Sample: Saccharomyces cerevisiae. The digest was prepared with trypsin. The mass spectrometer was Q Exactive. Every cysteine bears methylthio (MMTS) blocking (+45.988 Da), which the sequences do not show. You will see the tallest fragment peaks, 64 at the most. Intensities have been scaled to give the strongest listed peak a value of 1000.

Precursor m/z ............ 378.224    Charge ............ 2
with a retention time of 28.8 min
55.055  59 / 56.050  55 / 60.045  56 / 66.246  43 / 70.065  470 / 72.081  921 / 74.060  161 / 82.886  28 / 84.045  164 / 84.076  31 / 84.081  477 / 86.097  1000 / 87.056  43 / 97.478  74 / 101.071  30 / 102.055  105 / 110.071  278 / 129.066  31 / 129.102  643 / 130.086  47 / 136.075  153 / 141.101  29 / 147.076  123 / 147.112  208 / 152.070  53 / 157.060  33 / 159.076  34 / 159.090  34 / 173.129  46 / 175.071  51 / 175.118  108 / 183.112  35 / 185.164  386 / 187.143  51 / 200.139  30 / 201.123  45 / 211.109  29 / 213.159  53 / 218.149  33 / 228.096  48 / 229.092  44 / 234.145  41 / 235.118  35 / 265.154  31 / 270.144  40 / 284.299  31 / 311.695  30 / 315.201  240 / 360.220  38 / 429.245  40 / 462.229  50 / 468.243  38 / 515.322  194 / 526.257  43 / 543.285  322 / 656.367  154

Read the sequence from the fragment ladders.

The 2+ precursor ion, m/z 378.224, has neutral mass 754.433 Da.

Reading the y ions from the C-terminus, with water plus a proton (19.018) as the start:
y1 147.112: +128.094 = K
y2 218.149: +71.037 = A
y3 315.201: +97.052 = P
y4 429.245: +114.044 = N
y5 543.285: +114.040 = N
y6 656.367: +113.082 = L/I
What remains between the final y ion and the whole peptide (MH+)? 99.07 = V

The match is the peptide VLNNPAK. Its calculated mass is 754.434 Da. Telling L from I takes more than these masses.

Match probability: 99%
Peak assignments: {"Imm-P": 70.07, "Imm-V": 72.08, "Imm-K-NH3": 84.08, "Imm-L/I": 86.10, "Imm-N": 87.06, "y1-H2O": 129.10, "y1-NH3": 130.09, "y1": 147.11, "a2": 185.16, "y2-H2O": 200.14, "y2-NH3": 201.12, "b2": 213.16, "y2": 218.15, "int. NN": 229.09, "y3": 315.20, "y4": 429.25, "y5-NH3": 526.26, "y5": 543.29, "y6": 656.37}